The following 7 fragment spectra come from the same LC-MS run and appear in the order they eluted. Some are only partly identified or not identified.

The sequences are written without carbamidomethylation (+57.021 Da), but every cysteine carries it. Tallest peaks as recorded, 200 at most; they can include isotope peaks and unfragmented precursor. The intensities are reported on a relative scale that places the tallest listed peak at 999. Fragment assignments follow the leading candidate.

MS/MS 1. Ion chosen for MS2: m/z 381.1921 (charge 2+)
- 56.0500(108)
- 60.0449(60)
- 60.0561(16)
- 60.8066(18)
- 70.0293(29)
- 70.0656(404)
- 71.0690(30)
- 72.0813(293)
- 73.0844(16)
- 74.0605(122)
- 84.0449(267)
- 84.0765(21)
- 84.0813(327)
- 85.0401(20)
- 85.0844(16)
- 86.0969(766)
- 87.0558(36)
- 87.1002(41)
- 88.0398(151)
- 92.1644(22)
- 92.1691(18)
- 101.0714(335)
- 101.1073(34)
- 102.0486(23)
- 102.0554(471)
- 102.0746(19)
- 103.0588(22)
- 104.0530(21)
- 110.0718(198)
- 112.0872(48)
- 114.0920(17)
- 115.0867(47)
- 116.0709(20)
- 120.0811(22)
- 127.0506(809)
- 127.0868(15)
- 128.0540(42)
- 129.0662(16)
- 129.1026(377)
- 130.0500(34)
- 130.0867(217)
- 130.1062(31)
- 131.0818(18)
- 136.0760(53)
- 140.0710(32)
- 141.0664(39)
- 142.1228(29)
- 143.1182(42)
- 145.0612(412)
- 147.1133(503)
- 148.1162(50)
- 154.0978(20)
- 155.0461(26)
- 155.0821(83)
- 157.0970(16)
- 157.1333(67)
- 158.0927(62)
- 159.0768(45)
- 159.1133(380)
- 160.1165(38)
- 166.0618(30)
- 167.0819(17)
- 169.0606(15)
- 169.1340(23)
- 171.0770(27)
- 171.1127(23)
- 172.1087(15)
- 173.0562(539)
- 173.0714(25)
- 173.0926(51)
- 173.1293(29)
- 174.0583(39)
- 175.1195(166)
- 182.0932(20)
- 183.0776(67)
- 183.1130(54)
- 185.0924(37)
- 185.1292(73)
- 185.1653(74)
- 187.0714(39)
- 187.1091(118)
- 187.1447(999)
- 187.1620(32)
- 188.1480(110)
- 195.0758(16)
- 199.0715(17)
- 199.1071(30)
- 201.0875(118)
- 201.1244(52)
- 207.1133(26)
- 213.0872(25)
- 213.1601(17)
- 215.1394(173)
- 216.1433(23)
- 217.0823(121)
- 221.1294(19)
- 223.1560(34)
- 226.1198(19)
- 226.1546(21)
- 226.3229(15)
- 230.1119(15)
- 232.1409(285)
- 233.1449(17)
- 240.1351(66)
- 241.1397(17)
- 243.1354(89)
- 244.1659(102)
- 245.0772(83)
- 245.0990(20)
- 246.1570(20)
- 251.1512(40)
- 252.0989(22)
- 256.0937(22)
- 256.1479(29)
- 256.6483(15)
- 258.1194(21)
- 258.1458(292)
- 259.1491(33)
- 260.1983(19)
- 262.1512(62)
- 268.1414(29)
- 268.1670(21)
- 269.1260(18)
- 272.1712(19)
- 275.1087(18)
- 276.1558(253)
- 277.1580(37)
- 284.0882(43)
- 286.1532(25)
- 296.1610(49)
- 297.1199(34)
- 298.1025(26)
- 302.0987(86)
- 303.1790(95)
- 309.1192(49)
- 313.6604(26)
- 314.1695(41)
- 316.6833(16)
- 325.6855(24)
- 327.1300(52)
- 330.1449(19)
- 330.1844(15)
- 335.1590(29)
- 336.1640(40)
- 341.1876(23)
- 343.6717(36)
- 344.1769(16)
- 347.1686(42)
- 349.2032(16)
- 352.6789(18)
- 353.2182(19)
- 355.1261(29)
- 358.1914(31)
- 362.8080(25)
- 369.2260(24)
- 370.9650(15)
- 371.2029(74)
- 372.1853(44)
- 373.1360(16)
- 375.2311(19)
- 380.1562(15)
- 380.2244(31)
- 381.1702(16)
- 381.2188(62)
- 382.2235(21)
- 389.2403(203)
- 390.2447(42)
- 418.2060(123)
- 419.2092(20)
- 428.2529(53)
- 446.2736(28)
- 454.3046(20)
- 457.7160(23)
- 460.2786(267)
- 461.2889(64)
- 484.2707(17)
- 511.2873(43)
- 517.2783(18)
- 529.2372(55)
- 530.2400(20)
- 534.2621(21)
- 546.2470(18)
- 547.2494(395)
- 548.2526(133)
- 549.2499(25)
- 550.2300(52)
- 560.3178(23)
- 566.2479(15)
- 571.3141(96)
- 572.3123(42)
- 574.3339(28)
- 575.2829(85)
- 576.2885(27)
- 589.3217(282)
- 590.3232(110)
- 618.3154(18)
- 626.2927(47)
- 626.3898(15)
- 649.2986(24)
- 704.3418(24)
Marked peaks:
* 84.0449 = immonium E-H2O
* 84.0813 = immonium K-NH3
* 85.0844 = immonium K-NH3 isotope
* 86.0969 = immonium L/I
* 87.1002 = immonium L/I isotope
* 88.0398 = immonium D
* 101.1073 = immonium K
* 102.0554 = immonium E
* 103.0588 = immonium E isotope
* 129.1026 = y1-H2O
* 130.0867 = y1-NH3
* 130.1062 = y1-H2O isotope
* 145.0612 = a2
* 147.1133 = y1
* 148.1162 = y1 isotope
* 155.0461 = b2-H2O
* 173.0562 = b2
* 258.1458 = y2-H2O
* 259.1491 = y2-H2O isotope
* 276.1558 = y2
* 277.1580 = y2 isotope
* 284.0882 = b3-H2O
* 296.1610 = EAL-H2O internal
* 302.0987 = b3
* 314.1695 = EAL internal
* 343.6717 = y6-H2O 2+
* 344.1769 = y6-H2O 2+ isotope
* 352.6789 = y6 2+
* 355.1261 = b4-H2O
* 372.1853 = parent-H2O 2+
* 373.1360 = b4
* 389.2403 = y3
* 390.2447 = y3 isotope
* 460.2786 = y4
* 571.3141 = y5-H2O
* 572.3123 = y5-H2O isotope
* 589.3217 = y5
* 590.3232 = y5 isotope
* 704.3418 = y6
Peptide candidates:
  GDEALEK | 0.50
  GDEAIEK | 0.50
Mass alone cannot separate the I and L versions.
Neutral mass: 760.370 Da

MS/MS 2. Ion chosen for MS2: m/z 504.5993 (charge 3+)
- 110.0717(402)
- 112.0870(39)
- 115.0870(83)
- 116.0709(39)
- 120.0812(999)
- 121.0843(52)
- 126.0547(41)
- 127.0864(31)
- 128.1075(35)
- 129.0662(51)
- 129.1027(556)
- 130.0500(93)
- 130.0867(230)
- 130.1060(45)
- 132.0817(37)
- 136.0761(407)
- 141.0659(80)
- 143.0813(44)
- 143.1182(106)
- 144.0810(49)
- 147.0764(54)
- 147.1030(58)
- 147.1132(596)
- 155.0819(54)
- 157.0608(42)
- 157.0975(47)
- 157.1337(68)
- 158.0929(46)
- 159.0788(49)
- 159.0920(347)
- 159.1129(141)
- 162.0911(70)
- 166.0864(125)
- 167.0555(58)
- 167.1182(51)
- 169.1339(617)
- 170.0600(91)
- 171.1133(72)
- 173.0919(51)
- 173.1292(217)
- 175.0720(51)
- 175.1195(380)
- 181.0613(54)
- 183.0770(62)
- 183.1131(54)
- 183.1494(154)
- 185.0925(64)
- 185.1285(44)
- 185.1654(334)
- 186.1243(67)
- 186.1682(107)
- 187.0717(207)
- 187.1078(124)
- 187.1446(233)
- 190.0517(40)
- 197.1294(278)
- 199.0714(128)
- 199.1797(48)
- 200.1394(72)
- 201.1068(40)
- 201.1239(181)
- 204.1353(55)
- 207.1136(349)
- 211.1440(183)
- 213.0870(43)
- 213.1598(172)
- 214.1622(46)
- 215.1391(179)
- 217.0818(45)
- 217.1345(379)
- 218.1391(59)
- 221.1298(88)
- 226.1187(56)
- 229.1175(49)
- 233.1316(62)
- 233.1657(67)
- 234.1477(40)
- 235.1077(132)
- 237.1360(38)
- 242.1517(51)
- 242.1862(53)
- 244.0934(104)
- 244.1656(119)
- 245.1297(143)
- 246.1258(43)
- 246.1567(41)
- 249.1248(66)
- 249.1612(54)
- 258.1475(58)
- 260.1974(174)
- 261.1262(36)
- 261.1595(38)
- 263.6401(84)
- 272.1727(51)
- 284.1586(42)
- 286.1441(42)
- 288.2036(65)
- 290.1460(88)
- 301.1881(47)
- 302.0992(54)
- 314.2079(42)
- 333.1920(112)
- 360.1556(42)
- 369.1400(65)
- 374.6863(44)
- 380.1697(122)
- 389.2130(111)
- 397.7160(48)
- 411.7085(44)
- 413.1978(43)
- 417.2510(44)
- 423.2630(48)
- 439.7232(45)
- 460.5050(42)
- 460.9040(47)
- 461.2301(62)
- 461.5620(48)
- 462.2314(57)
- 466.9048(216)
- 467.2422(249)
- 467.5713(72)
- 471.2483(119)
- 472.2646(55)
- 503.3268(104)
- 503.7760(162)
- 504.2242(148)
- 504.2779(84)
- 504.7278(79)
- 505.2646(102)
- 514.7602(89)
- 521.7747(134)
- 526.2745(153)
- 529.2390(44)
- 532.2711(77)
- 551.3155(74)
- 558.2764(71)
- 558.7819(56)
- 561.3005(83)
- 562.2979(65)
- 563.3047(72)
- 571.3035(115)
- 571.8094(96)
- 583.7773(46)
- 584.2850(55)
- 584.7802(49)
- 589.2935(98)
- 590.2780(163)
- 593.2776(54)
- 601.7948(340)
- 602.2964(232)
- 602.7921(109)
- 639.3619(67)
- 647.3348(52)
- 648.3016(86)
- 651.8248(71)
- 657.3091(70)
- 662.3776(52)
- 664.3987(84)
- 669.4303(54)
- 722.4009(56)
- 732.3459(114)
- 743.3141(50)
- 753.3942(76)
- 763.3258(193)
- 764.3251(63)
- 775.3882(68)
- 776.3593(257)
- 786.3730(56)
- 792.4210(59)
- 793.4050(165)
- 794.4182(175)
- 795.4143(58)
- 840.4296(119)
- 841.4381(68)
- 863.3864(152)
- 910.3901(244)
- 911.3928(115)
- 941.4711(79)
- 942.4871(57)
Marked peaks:
* 110.0717 = immonium H
* 112.0870 = immonium R-NH3
* 158.0929 = y1-NH3
* 175.1195 = y1
* 183.1494 = a2
* 211.1440 = b2
* 263.6401 = y4 2+
* 290.1460 = y2
* 389.2130 = y3
* 411.7085 = y7-H2O 2+
* 466.9048 = y13 3+
* 467.2422 = y13 3+ isotope
* 471.2483 = y8 2+
* 514.7602 = y9 2+
* 526.2745 = y4
* 558.2764 = y10 2+
* 558.7819 = y10 2+ isotope
* 571.3035 = b6
* 593.2776 = y11-NH3 2+
* 601.7948 = y11 2+
* 602.2964 = y11 2+ isotope
* 639.3619 = y5
* 753.3942 = y6
* 840.4296 = y7
* 841.4381 = y7 isotope
* 941.4711 = y8
Peptide candidates:
  LPVSSSTSNLHVDR | 0.99
Matched intensity: 18%
Backbone bonds with an ion: 13 of 13
Protein's organism: Mus musculus
Neutral mass: 1510.776 Da
Order not shown by the fragments: none

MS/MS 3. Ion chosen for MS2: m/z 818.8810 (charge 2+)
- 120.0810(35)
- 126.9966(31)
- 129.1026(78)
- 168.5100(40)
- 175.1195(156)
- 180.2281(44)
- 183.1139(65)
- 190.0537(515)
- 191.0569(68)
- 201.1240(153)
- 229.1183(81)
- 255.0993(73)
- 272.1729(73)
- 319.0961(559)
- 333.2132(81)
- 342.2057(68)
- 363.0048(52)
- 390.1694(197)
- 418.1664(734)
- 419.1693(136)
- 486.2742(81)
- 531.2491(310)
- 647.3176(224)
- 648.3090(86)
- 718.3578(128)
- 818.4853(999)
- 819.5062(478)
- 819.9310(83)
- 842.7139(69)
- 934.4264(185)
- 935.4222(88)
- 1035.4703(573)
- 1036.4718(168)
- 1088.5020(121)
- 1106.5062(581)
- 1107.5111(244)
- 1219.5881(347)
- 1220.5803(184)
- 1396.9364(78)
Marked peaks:
* 175.1195 = y1
* 190.0537 = b1
* 191.0569 = b1 isotope
* 201.1240 = EV-CO internal
* 229.1183 = EV internal
* 255.0993 = b2-CH4SO
* 319.0961 = b2
* 342.2057 = EVL internal
* 390.1694 = a3
* 418.1664 = b3
* 419.1693 = b3 isotope
* 531.2491 = b4
* 647.3176 = y5
* 718.3578 = y6
* 934.4264 = y8
* 935.4222 = y8 isotope
* 1035.4703 = y9
* 1036.4718 = y9 isotope
* 1088.5020 = y10-H2O
* 1106.5062 = y10
* 1107.5111 = y10 isotope
* 1219.5881 = y11
Peptide candidates:
  (ac)-M(ox)EVLATDTASQQER | 0.99
Matched intensity: 69%
Backbone bonds with an ion: 9 of 13
Protein's organism: Mus musculus
Neutral mass: 1635.747 Da
Order not shown by the fragments: D7-T8, S10-E13

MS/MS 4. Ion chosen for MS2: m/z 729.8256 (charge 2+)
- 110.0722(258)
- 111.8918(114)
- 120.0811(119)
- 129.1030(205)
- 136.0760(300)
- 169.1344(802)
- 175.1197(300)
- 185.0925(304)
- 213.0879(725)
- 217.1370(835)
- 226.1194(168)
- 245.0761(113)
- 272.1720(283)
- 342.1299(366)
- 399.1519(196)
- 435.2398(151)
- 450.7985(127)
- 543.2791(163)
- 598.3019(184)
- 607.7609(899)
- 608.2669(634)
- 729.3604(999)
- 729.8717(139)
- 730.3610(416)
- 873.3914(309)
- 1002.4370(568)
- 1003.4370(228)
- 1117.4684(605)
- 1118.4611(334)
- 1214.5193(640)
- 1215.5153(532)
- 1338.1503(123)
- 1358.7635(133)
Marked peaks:
* 136.0760 = immonium Y
* 175.1197 = y1
* 185.0925 = PD-CO internal
* 213.0879 = PD internal
* 217.1370 = a2
* 245.0761 = DE internal
* 272.1720 = y2
* 342.1299 = PDE internal
* 399.1519 = PDEG internal
* 435.2398 = y3
* 598.3019 = y4
* 607.7609 = y10 2+
* 608.2669 = y10 2+ isotope
* 873.3914 = y7
* 1002.4370 = y8
* 1003.4370 = y8 isotope
* 1117.4684 = y9
* 1214.5193 = y10
* 1215.5153 = y10 isotope
Peptide candidates:
  LMPDEGSMYYPR | 0.99
Matched intensity: 67%
Backbone bonds with an ion: 8 of 11
Protein's organism: Mus musculus
Neutral mass: 1457.637 Da
Order not shown by the fragments: L1-M2, G6-M8

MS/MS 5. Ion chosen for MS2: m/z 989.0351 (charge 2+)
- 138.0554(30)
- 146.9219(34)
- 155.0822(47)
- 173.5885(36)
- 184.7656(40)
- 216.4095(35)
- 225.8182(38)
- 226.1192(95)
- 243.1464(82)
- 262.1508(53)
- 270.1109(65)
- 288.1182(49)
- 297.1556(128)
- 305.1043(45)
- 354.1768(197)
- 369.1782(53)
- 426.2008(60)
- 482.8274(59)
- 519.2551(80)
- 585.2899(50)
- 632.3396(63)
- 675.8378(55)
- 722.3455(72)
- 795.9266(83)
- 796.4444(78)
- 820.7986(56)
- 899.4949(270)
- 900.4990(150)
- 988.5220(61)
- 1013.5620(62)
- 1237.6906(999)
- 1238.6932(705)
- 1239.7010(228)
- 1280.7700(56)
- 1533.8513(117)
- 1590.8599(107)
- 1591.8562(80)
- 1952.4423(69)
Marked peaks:
* 155.0822 = GP internal
* 226.1192 = QP internal
* 262.1508 = y2
* 270.1109 = b3-H2O
* 288.1182 = b3
* 297.1556 = PAQ internal
* 354.1768 = QPQ internal
* 369.1782 = b4-H2O
* 426.2008 = b5-H2O
* 519.2551 = y4
* 632.3396 = y5
* 722.3455 = b8-H2O
* 795.9266 = y15 2+
* 899.4949 = y8
* 900.4990 = y8 isotope
* 1237.6906 = y11
* 1238.6932 = y11 isotope
* 1239.7010 = y11 2nd isotope
* 1533.8513 = y14
* 1590.8599 = y15
* 1591.8562 = y15 isotope
Peptide candidates:
  EASVGPAQPQLPAVLQESR | 0.90
Matched intensity: 81%
Backbone bonds with an ion: 8 of 18
Protein's organism: Mus musculus
Neutral mass: 1976.056 Da
Order not shown by the fragments: E1-S3, P6-Q8, P9-L11, P12-V14, Q16-E17, S18-R19

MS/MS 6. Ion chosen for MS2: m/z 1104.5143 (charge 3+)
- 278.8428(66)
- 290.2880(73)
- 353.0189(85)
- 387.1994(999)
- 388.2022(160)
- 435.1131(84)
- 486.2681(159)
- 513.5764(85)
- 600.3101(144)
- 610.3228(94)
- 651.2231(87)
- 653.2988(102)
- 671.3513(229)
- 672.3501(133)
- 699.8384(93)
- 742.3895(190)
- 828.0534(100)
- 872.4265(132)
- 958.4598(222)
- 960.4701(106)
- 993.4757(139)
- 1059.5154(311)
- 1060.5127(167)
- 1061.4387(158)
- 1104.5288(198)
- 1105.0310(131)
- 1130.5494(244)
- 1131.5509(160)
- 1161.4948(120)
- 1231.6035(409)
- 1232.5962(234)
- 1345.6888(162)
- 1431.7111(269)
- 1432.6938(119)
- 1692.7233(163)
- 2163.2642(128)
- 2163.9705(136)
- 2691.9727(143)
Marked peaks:
* 387.1994 = y3
* 388.2022 = y3 isotope
* 486.2681 = y4
* 600.3101 = y5
* 671.3513 = y6
* 672.3501 = y6 isotope
* 742.3895 = y7
* 958.4598 = y9
* 1059.5154 = y10
* 1060.5127 = y10 isotope
* 1061.4387 = b11-H2O
* 1130.5494 = y11
* 1131.5509 = y11 isotope
* 1161.4948 = b12-NH3
* 1231.6035 = y12
* 1232.5962 = y12 isotope
* 1431.7111 = y14
* 1432.6938 = y27 2+
* 2163.9705 = b21-H2O
Peptide candidates:
  SSDASSESVQTVSQMEVQSLTATSEAANVPDR | 0.90
Matched intensity: 68%
Backbone bonds with an ion: 11 of 31
Protein's organism: Mus musculus
Neutral mass: 3310.521 Da
Order not shown by the fragments: S1-S5, S6-Q18, S19-L20, S24-E25, P30-R32

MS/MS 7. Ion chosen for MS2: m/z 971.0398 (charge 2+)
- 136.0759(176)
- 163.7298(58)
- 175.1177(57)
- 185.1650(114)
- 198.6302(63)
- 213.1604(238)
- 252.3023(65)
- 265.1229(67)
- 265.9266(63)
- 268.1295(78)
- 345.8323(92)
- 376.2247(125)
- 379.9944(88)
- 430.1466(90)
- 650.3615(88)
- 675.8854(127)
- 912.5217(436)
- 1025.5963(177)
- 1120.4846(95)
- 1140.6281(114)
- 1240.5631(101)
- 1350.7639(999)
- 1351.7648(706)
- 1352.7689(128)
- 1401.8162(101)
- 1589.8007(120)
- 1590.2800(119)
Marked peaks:
* 136.0759 = immonium Y
* 175.1177 = y1
* 185.1650 = a2
* 213.1604 = b2
* 376.2247 = b3
* 675.8854 = y12 2+
* 912.5217 = y8
* 1025.5963 = y9
* 1140.6281 = y10
* 1350.7639 = y12
* 1351.7648 = y12 isotope
* 1352.7689 = y12 2nd isotope
Peptide candidates:
  LVYSQPLDLPEAVEVIR | 0.90
Matched intensity: 72%
Backbone bonds with an ion: 7 of 16
Protein's organism: Mus musculus
Neutral mass: 1940.065 Da
Order not shown by the fragments: L1-V2, S4-Q5, P6-L7, P10-I16

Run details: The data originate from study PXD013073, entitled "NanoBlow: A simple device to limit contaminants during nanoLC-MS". The biological source of the sample is Mus musculus. Conditions of this sample: material: brain tryptic digest; dose: 100 ng peptide injected. Digestion enzyme: trypsin. Spectra were recorded on Q Exactive using HCD fragmentation.